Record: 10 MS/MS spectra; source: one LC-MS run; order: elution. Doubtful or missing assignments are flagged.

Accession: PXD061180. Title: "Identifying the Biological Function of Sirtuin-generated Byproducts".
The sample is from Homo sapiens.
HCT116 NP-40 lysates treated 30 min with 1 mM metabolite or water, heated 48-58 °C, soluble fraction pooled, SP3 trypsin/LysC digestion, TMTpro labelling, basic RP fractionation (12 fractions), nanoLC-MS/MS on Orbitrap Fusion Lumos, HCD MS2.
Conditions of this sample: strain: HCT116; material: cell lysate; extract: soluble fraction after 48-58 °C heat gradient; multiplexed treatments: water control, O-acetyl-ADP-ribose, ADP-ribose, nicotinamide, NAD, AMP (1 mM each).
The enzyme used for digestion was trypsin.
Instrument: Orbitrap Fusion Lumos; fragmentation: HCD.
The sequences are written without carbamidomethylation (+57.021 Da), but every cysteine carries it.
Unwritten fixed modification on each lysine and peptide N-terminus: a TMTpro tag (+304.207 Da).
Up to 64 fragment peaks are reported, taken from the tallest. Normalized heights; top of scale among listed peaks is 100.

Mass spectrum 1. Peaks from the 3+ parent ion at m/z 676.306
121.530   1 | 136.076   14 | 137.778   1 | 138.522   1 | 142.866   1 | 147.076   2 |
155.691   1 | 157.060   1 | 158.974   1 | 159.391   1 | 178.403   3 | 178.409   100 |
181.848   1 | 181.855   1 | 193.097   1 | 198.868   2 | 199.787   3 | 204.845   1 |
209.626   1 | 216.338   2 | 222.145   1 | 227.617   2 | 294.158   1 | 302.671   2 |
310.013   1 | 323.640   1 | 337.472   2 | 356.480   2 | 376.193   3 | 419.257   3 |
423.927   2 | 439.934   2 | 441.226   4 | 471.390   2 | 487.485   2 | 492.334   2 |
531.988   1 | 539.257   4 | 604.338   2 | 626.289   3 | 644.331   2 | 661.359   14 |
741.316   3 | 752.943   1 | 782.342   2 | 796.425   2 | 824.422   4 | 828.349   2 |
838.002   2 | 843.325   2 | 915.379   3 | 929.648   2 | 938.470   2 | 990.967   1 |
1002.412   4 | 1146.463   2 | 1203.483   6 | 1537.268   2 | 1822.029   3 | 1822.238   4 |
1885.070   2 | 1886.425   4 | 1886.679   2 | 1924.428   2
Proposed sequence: NQGGYGGSSSSS[Formyl]SYGSGR 80%; else none of these 20%
What each peak is: 376.193 = y4, 539.257 = y5, 626.289 = y6, 741.316 = y7, 828.349 = y8, 915.379 = y9, 1002.412 = y10, 1146.463 = y12, 1203.483 = y13, 419.257 = b1, 604.338 = b3, 661.359 = b4, 824.422 = b5, 938.470 = b7, 644.331 = b4-17, 796.425 = a5, 136.076 = Y immonium

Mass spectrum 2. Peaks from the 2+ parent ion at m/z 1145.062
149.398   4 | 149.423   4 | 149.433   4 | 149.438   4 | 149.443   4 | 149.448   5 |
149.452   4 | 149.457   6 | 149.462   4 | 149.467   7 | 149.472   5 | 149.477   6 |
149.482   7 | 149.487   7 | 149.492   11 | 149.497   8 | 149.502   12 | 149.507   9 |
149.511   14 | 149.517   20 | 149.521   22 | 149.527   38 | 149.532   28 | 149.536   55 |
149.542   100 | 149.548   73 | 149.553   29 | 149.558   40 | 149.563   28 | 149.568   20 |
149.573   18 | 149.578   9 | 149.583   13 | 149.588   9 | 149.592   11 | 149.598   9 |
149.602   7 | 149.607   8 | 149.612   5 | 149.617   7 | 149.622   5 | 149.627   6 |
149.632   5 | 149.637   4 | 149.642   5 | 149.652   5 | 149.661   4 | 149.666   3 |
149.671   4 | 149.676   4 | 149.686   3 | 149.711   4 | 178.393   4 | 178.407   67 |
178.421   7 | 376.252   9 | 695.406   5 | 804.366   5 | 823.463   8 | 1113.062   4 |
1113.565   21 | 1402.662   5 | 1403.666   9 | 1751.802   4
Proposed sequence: AVGYQPTLATDM[Oxidation]GTMQER 15%; else AVGYQPTLATDMGTM[Oxidation]QER 15%; else none of these 70%
What each peak is for the leading candidate: 376.252 = b1, 695.406 = b4, 823.463 = b5, 804.366 = y7-64, 1402.662 = y13-64, 1113.062 = prec-64^2

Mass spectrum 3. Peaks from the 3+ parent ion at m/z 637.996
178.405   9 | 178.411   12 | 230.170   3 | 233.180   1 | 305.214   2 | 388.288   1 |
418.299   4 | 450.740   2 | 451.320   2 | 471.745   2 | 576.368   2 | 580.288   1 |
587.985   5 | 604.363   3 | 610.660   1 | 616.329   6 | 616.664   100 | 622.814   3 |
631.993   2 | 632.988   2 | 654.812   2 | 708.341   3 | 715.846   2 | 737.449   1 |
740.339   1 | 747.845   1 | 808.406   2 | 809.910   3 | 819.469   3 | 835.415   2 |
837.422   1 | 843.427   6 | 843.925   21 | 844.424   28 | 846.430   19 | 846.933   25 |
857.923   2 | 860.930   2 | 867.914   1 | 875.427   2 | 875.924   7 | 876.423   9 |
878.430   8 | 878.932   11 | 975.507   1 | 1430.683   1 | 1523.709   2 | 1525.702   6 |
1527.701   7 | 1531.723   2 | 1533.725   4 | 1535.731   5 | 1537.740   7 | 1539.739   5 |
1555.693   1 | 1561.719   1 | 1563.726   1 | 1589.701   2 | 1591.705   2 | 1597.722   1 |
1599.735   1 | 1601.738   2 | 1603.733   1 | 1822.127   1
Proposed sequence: LGEM[Oxidation]WSEQSAK plus a sodium ion in place of a proton (+21.982 Da), site not determined 30%; else none of these 70%
What each peak is: 451.320 = y1, 737.449 = y4, 975.507 = y6, 654.812 = y8^2, 747.845 = y10^2, 418.299 = b1, 604.363 = b3, 622.814 = y8-64^2, 1430.683 = y10-64, 715.846 = y10-64^2, 576.368 = a3, 616.664 = prec-64^3, 631.993 = prec-18^3, 305.214 = tag ion

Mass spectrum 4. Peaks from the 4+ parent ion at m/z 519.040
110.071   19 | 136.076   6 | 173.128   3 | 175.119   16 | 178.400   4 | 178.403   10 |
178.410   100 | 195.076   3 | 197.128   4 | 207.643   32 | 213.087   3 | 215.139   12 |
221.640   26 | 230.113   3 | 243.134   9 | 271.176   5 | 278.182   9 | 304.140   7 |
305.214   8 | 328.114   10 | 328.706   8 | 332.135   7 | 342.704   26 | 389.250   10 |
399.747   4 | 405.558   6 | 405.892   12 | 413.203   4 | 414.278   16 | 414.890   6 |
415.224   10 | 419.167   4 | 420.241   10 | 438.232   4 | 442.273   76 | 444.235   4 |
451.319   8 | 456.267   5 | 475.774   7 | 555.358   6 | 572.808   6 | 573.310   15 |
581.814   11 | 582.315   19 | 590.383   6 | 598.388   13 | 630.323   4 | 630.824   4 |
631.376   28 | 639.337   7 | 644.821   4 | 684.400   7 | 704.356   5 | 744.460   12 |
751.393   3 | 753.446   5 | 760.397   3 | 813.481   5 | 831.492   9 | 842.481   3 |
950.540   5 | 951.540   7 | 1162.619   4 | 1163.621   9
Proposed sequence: no confident match

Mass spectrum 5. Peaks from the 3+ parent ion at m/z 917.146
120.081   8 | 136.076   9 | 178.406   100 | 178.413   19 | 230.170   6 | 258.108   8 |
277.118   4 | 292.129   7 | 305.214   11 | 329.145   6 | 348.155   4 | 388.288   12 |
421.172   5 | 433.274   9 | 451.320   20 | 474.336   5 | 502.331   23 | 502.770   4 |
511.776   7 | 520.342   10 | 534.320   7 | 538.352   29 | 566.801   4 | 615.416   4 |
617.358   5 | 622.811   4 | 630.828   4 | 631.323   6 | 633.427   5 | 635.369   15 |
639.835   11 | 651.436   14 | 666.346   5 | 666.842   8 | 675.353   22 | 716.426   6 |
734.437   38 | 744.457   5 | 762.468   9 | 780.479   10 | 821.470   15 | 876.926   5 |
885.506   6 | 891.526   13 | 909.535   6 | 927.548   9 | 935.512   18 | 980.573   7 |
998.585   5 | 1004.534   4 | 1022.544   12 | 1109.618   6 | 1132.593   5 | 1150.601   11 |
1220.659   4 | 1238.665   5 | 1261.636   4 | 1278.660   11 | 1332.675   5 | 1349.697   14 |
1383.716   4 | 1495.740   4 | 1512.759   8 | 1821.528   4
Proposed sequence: none found

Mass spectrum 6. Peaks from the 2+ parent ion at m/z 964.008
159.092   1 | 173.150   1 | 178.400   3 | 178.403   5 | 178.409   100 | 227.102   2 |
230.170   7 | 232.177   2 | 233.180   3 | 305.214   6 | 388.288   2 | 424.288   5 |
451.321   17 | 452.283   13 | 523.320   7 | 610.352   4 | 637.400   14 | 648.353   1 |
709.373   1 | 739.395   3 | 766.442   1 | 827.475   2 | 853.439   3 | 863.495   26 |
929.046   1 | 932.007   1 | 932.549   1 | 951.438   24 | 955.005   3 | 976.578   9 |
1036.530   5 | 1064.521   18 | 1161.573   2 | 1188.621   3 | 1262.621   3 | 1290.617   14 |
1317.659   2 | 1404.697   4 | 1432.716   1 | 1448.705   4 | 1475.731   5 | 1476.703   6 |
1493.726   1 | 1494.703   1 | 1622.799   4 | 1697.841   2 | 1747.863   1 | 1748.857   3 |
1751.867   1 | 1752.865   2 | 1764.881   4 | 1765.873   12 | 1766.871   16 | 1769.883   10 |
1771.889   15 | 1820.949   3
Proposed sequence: FASEN[Ammonia-loss]DLPEWK 50%; else none of these 50%
What each peak is: 451.321 = y1, 637.400 = y2, 766.442 = y3, 863.495 = y4, 976.578 = y5, 1188.621 = y7, 1317.659 = y8, 1404.697 = y9, 1475.731 = y10, 452.283 = b1, 523.320 = b2, 610.352 = b3, 739.395 = b4, 951.438 = b6, 1064.521 = b7, 1161.573 = b8, 1290.617 = b9, 1476.703 = b10, 424.288 = a1, 1036.530 = a7, 1262.621 = a9, 1448.705 = a10, 955.005 = prec-18^2, 227.102 = PE internal, 159.092 = W immonium, 305.214 = tag ion

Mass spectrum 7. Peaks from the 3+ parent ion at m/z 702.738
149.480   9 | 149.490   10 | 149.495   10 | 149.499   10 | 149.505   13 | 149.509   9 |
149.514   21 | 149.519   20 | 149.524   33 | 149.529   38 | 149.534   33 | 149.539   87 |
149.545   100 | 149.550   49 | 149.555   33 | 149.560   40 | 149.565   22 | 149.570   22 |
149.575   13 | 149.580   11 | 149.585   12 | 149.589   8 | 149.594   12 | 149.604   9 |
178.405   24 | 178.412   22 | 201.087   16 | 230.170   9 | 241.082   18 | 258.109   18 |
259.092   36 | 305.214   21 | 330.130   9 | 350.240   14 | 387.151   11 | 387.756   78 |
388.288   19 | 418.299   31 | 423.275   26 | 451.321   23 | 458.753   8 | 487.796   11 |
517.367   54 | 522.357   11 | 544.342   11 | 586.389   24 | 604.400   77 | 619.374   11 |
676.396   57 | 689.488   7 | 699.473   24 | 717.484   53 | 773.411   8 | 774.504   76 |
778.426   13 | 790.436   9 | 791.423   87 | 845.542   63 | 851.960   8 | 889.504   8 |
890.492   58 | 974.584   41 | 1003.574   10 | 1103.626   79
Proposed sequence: LVSIGAEEIVDGN[Ammonia-loss]AK 75%; else none of these 25%
What each peak is: 451.321 = y1, 522.357 = y2, 619.374 = y3, 676.396 = y4, 791.423 = y5, 890.492 = y6, 1003.574 = y7, 418.299 = b1, 517.367 = b2, 604.400 = b3, 717.484 = b4, 774.504 = b5, 845.542 = b6, 974.584 = b7, 1103.626 = b8, 773.411 = y5-18, 586.389 = b3-18, 699.473 = b4-18, 689.488 = a4, 201.087 = AE internal, 241.082 = EE-18 internal, 258.109 = GAE internal, 259.092 = EE internal, 330.130 = AEE internal, 387.151 = GAEE internal, 305.214 = tag ion

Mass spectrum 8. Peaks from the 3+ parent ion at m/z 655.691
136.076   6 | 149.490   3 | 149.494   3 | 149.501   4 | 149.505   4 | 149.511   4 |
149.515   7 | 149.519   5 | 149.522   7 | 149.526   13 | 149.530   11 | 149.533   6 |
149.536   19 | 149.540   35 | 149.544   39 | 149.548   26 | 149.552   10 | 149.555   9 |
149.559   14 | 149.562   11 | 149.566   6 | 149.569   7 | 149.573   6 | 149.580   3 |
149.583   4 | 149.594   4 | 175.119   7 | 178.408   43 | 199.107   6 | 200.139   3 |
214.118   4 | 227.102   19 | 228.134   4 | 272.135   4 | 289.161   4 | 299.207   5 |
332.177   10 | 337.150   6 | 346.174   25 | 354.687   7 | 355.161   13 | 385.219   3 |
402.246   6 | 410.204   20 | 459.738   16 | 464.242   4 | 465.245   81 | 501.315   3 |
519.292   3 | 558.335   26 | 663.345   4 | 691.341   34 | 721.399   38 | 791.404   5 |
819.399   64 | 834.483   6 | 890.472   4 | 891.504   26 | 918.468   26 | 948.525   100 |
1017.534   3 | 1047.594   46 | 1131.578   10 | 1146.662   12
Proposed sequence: CPEQVVGGIYGVLNR 99%
Modifications: only the fixed ones | Bond coverage: 13 of 14
What each peak is: 175.119 = y1, 289.161 = y2, 402.246 = y3, 501.315 = y4, 558.335 = y5, 721.399 = y6, 834.483 = y7, 891.504 = y8, 948.525 = y9, 1047.594 = y10, 1146.662 = y11, 465.245 = b1, 691.341 = b3, 819.399 = b4, 918.468 = b5, 1017.534 = b6, 1131.578 = b8, 272.135 = y2-17, 385.219 = y3-17, 663.345 = a3, 791.404 = a4, 890.472 = a5, 199.107 = PE-28 internal, 200.139 = QV-28 internal, 214.118 = VGG internal, 227.102 = PE internal, 228.134 = QV internal, 337.150 = PEQ-18 internal, 355.161 = PEQ internal, 136.076 = Y immonium

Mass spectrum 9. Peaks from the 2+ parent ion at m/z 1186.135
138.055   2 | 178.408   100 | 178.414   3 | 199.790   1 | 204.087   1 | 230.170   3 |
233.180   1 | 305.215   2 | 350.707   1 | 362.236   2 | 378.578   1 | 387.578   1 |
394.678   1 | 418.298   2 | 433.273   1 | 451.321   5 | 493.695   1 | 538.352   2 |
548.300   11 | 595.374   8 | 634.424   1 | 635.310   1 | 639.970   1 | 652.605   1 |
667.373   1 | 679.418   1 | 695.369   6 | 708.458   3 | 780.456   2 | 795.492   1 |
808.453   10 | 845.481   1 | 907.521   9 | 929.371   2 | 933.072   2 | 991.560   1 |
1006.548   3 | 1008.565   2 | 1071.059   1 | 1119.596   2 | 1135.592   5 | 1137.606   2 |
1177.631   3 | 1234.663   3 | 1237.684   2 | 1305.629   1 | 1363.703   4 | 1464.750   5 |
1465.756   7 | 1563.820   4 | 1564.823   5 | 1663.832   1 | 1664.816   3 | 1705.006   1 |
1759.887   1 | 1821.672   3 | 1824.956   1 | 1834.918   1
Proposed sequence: GADFLVTEVEN[Ammonia-loss]GGSLGSK 70%; else none of these 30%
What each peak is: 451.321 = y1, 538.352 = y2, 595.374 = y3, 708.458 = y4, 795.492 = y5, 1006.548 = y8, 1135.592 = y9, 1234.663 = y10, 1363.703 = y11, 1464.750 = y12, 1563.820 = y13, 362.236 = b1, 433.273 = b2, 548.300 = b3, 695.369 = b4, 808.453 = b5, 907.521 = b6, 1008.565 = b7, 1137.606 = b8, 1119.596 = b8-18, 1759.887 = b15-17, 667.373 = a4, 780.456 = a5, 1177.631 = prec-17^2, 305.215 = tag ion, 1465.756 = y12 isotope, 1564.823 = y13 isotope

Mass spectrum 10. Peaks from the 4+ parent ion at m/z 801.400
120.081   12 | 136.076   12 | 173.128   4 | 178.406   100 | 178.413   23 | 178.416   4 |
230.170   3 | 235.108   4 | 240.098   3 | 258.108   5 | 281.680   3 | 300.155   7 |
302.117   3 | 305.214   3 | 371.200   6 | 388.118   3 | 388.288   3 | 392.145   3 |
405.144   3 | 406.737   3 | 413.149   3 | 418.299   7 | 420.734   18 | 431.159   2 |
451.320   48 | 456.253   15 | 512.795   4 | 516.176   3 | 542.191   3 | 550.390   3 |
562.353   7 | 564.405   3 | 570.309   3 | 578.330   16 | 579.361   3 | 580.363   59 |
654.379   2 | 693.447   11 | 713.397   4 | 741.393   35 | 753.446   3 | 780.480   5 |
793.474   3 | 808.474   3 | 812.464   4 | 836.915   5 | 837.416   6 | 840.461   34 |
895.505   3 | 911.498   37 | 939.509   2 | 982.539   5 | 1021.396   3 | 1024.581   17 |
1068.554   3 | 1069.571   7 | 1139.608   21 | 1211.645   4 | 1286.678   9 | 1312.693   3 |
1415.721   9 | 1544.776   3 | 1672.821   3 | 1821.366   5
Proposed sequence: LCYVALDFEQEM[Oxidation]ATAASSS[Formyl]SLEK 55%; else LCYVALDFEQEM[Oxidation]ATAASSSS[Formyl]LEK 30%; else none of these 15%
What each peak is for the leading candidate: 451.320 = y1, 580.363 = y2, 693.447 = y3, 780.480 = y4, 895.505 = y5, 982.539 = y6, 1069.571 = y7, 1211.645 = y9, 1312.693 = y10, 418.299 = b1, 578.330 = b2, 741.393 = b3, 840.461 = b4, 911.498 = b5, 1024.581 = b6, 1139.608 = b7, 1286.678 = b8, 1415.721 = b9, 1672.821 = b11, 562.353 = y2-18, 281.680 = y2-18^2, 713.397 = a3, 812.464 = a4, 240.098 = EQ-18 internal, 258.108 = EQ internal, 300.155 = ALD internal, 392.145 = DFE internal, 405.144 = QEM[Oxidation] internal, 120.081 = F immonium, 136.076 = Y immonium, 305.214 = tag ion